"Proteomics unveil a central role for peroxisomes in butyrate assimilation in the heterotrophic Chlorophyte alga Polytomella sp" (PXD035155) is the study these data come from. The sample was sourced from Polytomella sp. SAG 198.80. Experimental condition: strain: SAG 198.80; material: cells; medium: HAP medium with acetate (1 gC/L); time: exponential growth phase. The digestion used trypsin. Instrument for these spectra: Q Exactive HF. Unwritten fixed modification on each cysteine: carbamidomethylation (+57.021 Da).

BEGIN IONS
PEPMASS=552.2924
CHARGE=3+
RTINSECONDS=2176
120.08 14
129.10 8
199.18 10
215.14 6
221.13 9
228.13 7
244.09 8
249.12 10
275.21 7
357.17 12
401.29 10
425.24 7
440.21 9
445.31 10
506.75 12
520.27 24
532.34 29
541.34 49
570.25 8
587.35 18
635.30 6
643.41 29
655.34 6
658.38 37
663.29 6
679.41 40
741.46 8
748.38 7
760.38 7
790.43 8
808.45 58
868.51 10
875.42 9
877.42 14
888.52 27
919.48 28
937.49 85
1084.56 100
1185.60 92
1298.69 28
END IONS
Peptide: LNELTFEEFSGLKK (very high, 99%)
Modifications: none
Calculated mass: 1653.8614 Da
Bonds covered: 10 of 13
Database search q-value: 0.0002
Source protein: Carbamoyl phosphate synthase arginine-specific large chain, chloroplastic (PPAR00522_LOCUS9383, A0A7S0YCQ4)
Order not fixed by the main ion series: L1-N2, G11-L12
Fragment ions:
imm. F 120.08
y1-H2O 129.10
internal LT 215.14
internal TF-CO 221.13
b2 228.13
internal NE 244.09
internal TF 249.12
y2 275.21
b3 357.17
y4 445.31
y5 532.34
y6 679.41
y7-H2O 790.43
y7 808.45
y8-H2O 919.48
y8 937.49
y9 1084.56
y10 1185.60
y11 1298.69
Another precursor seems to contribute: LLELDPEFK (2+), giving y4 520.27, y5 635.30, y6 748.38, y7 877.42